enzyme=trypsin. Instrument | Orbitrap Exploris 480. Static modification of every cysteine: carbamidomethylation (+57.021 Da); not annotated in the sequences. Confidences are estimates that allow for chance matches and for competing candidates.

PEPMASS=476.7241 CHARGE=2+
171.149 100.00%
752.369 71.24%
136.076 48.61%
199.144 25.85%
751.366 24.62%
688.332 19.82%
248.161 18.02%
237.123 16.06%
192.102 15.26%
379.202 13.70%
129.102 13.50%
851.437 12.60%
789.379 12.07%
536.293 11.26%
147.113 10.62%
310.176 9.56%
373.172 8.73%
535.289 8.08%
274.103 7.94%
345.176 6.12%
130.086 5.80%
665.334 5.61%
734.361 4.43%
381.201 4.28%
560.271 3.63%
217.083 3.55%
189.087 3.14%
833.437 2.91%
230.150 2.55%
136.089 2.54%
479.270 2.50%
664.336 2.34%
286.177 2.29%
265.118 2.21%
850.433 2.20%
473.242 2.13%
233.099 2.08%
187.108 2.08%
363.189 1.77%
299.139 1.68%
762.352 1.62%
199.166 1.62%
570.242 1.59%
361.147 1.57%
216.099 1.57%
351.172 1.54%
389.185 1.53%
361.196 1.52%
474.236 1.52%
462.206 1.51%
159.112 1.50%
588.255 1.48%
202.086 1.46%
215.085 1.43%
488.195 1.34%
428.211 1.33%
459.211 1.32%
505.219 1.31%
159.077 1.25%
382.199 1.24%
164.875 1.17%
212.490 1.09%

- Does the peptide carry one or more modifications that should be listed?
  No reportable modification.

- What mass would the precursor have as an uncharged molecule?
  That works out to 951.434 Da: (m/z − 1.00728) × 2.

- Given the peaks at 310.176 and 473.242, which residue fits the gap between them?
  Peak-to-peak difference 163.066; matches tyrosine (Y), residue mass 163.063.

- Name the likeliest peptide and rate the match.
  1) YTGASYYK (prob. 99%)

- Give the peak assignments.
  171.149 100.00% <?>
752.369 71.24% <?>
136.076 48.61% <imm Y>
199.144 25.85% <?>
751.366 24.62% <?>
688.332 19.82% <y6>
248.161 18.02% <?>
237.123 16.06% <a2>
192.102 15.26% <?>
379.202 13.70% <?>
129.102 13.50% <y1-H2O>
851.437 12.60% <?>
789.379 12.07% <y7>
536.293 11.26% <?>
147.113 10.62% <y1>
310.176 9.56% <y2>
373.172 8.73% <?>
535.289 8.08% <?>
274.103 7.94% <?>
345.176 6.12% <?>
130.086 5.80% <y1-NH3>
665.334 5.61% <?>
734.361 4.43% <?>
381.201 4.28% <?>
560.271 3.63% <y4>
217.083 3.55% <?>
189.087 3.14% <?>
833.437 2.91% <?>
230.150 2.55% <?>
136.089 2.54% <?>
479.270 2.50% <?>
664.336 2.34% <?>
286.177 2.29% <?>
265.118 2.21% <b2>
850.433 2.20% <?>
473.242 2.13% <y3>
233.099 2.08% <?>
187.108 2.08% <?>
363.189 1.77% <?>
299.139 1.68% <?>
762.352 1.62% <?>
199.166 1.62% <?>
570.242 1.59% <?>
361.147 1.57% <?>
216.099 1.57% <internal GAS>
351.172 1.54% <?>
389.185 1.53% <?>
361.196 1.52% <?>
474.236 1.52% <?>
462.206 1.51% <?>
159.112 1.50% <?>
588.255 1.48% <?>
202.086 1.46% <?>
215.085 1.43% <?>
488.195 1.34% <?>
428.211 1.33% <?>
459.211 1.32% <?>
505.219 1.31% <?>
159.077 1.25% <?>
382.199 1.24% <?>
164.875 1.17% <?>
212.490 1.09% <?>
Probable co-eluting peptide: VVSEGVMTK, 2+, precursor 475.25. Ions: 199.144 b2, 248.161 y2, 286.177 b3, 379.202 y3, 535.289 y5, 664.336 y6, 751.366 y7, 850.433 y8